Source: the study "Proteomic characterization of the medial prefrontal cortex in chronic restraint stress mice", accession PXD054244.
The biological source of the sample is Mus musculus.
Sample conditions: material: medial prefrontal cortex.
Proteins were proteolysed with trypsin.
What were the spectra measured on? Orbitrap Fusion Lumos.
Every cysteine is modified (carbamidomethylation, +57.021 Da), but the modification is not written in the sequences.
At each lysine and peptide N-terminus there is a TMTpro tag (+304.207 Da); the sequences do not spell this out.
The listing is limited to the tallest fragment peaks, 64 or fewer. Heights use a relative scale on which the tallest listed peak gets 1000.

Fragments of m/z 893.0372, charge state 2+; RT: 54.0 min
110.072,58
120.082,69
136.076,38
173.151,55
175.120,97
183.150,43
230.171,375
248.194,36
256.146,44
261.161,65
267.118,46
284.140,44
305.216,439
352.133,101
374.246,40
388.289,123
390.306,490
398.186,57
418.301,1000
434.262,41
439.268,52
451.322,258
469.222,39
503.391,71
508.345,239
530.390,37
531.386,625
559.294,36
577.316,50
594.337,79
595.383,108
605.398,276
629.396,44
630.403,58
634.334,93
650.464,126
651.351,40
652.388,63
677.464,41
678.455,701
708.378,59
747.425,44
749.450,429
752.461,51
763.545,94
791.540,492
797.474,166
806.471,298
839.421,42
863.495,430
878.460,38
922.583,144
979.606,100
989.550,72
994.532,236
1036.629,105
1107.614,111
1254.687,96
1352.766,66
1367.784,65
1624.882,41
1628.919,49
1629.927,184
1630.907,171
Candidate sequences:
* IIFLMGGPGSGK: very strong, 99%
Modified residues: only the fixed ones
Formula: C70[13C]14H139N15[15N]4O20S
Calculated mass: 1784.0516 Da
Mass error: +4.6 ppm
Share of listed intensity explained: 70%
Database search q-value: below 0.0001
Source protein: Adenylate kinase isoenzyme 5 (Ak5, Q920P5)
Species: Mus musculus
Annotated peaks: 451.322 y1 | 508.345 y2 | 595.383 y3 | 652.388 y4 | 749.450 y5 | 806.471 y6 | 863.495 y7 | 994.532 y8 | 1107.614 y9 | 1254.687 y10 | 1367.784 y11 | 418.301 b1 | 531.386 b2 | 678.455 b3 | 791.540 b4 | 922.583 b5 | 979.606 b6 | 1036.629 b7 | 390.306 a1 | 503.391 a2 | 650.464 a3 | 763.545 a4 | 261.161 int(IF) | 374.246 int(IFL) | 120.082 imm(F) | 305.216 tag ion
Probably mixed in: EAELLEPLMPAIR (2+, m/z 893.51): 175.120 y1 | 747.425 b4 | 797.474 y7 | 989.550 b6 | 1352.766 y12